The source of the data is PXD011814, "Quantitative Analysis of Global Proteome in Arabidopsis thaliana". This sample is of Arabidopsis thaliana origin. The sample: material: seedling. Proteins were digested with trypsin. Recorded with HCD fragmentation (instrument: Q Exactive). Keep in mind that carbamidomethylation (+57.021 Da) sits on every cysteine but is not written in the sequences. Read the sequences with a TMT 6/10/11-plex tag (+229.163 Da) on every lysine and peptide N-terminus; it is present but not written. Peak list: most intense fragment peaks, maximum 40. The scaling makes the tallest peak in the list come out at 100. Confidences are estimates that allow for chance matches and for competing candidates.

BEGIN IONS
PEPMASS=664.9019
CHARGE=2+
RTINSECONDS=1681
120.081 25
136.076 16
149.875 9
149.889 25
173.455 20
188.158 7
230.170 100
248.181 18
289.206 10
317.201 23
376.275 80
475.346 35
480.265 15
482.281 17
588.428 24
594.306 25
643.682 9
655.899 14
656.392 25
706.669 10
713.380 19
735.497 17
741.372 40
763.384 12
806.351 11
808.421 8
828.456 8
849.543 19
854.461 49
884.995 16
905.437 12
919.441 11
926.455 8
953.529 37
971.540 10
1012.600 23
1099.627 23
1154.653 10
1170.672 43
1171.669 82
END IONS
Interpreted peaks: 376.275 [y1+], 475.346 [y2+], 588.428 [y3+], 735.497 [y4+], 849.543 [y5+], 1012.600 [y6+], 317.201 [b1+], 480.265 [b2+], 594.306 [b3+], 741.372 [b4+], 854.461 [b5+], 953.529 [b6+], 289.206 [a1+], 713.380 [a4+], 655.899 [precursor-H2O++], 656.392 [precursor-NH3++], 120.081 [Imm-F], 136.076 [Imm-Y], 230.170 [cleaved tag]
Leading candidate: SYNFLVK (secure)
Modifications: only the fixed ones; Calculated monoisotopic mass: 1327.7906 Da; Intensity explained: 62%; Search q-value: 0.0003; Precursor neutral mass: 1327.789 Da; Order not fixed by the main ion series: none